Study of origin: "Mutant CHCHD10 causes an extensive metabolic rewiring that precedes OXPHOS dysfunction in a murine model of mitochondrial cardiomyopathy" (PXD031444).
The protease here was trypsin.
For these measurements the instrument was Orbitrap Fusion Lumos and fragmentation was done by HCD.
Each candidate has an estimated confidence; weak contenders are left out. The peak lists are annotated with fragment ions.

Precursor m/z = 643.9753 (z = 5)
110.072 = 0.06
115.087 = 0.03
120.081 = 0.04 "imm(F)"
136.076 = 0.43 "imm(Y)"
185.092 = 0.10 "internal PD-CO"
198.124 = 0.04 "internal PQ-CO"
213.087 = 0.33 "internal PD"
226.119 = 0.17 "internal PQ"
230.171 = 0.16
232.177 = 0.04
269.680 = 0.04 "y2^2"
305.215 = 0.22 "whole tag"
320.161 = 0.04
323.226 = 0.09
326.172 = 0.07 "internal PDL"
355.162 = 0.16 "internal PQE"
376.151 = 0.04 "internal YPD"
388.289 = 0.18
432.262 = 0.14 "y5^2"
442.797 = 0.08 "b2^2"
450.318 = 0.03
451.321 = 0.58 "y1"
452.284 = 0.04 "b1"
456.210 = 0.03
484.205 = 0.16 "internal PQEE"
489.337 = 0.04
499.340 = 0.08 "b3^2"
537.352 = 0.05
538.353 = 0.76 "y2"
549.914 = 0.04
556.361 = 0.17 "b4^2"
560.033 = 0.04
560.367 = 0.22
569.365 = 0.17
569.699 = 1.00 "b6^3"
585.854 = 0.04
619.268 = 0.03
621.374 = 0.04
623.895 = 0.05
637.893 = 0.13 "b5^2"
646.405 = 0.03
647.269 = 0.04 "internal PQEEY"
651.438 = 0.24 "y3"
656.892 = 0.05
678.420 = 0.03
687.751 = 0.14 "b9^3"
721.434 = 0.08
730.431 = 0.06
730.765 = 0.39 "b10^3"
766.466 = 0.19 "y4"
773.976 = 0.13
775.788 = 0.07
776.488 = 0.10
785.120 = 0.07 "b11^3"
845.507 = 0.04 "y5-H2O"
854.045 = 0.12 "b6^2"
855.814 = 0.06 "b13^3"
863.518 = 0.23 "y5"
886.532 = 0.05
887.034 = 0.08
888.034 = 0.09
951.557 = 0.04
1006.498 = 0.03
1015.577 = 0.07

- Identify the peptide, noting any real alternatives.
  1. [+304.2071]-FK[+304.2071]LNYK[+304.2071]PQEEYPDLSK[+304.2071] [confident, 99%]

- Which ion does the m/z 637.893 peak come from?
  The annotation at m/z 637.893 is b5^2, which stands for the first 5 residues (FKLNY), charge 2+.

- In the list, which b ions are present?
  b1, b2, b3, b4, b5, b6, b9, b10, b11 and b13.

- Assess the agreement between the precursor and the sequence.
  The calculated value is m/z 643.9750, and the resulting error is +0.5 ppm.